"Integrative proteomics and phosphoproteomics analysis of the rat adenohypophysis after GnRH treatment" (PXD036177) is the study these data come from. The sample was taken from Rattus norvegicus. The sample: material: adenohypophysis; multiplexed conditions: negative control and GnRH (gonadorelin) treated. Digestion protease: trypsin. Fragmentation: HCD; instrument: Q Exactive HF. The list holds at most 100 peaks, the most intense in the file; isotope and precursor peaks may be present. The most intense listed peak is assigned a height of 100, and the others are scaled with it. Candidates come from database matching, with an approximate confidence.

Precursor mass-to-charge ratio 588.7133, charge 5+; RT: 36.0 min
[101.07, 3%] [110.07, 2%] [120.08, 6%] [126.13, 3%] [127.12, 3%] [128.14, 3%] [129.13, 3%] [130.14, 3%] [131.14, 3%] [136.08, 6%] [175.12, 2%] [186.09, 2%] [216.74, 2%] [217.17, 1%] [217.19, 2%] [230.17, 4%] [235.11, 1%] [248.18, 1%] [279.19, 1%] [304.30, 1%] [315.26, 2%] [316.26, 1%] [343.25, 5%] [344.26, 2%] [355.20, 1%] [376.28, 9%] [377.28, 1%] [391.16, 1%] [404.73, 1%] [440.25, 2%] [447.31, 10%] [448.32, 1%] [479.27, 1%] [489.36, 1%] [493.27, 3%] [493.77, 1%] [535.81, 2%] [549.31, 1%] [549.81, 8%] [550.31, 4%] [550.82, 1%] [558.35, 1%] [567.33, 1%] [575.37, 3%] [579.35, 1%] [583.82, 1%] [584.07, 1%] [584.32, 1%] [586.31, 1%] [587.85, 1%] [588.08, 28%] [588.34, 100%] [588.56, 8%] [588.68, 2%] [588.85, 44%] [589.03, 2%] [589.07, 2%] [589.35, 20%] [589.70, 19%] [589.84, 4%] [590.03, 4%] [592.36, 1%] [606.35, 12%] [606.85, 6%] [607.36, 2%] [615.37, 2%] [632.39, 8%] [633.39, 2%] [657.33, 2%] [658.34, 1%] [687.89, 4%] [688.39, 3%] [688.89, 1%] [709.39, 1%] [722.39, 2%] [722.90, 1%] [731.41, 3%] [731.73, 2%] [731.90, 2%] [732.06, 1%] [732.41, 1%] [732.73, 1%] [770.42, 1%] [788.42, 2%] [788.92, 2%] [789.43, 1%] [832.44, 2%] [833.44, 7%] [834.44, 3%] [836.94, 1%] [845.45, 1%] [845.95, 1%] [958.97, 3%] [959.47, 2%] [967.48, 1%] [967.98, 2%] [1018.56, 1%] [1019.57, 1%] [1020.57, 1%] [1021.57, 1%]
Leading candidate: (+229.16)-TSRPENAIIYSNNEDFQVGQAK(+229.16)
Confidence in the match: firm, 99%
Molecular formula: C122[13C]8H205N33[15N]2O42 | Explained intensity: 32% | Bonds covered: 12 of 21 | Source protein: Transketolase (Tkt, P50137) | Protein's organism: Rattus norvegicus
Ion assignments:
- b9^2+, 606.35
- y2, 447.31
- y1, 376.28
- y4, 632.39
- b8^2+, 549.81
- immonium Y, 136.08
- immonium F, 120.08
- b9^2+ M+1, 606.85
- intact tag, 230.17
- b8^2+ M+1, 550.31
- b10^2+, 687.89
- tag reporter, 130.14
- tag reporter, 127.12
- immonium Q, 101.07
- tag reporter, 131.14
- tag reporter, 126.13
- b15-NH3^2+, 958.97
- b11^2+, 731.41
- tag reporter, 129.13
- b10^2+ M+1, 688.39
- y3, 575.37
- tag reporter, 128.14
- b7^2+, 493.27
- y4-NH3, 615.37
- b15^2+ M+1, 967.98
- b11^2+ M+1, 731.90
- y4 M+1, 633.39
- b12^2+, 788.42
- int. NA, 186.09
- b15-NH3^2+ M+1, 959.47
- b11-H2O^2+, 722.39
- y2 M+1, 448.32
- b11^2+ M+2, 732.41
- y1 M+1, 377.28
- b15^2+, 967.48
- b13^2+, 845.45
- b8^2+ M+2, 550.82
- y3-NH3, 558.35
- b7^2+ M+1, 493.77
- b10^2+ M+2, 688.89
- b13^2+ M+1, 845.95
- int. DFQ, 391.16
- b13-NH3^2+, 836.94
- b11-H2O^2+ M+1, 722.90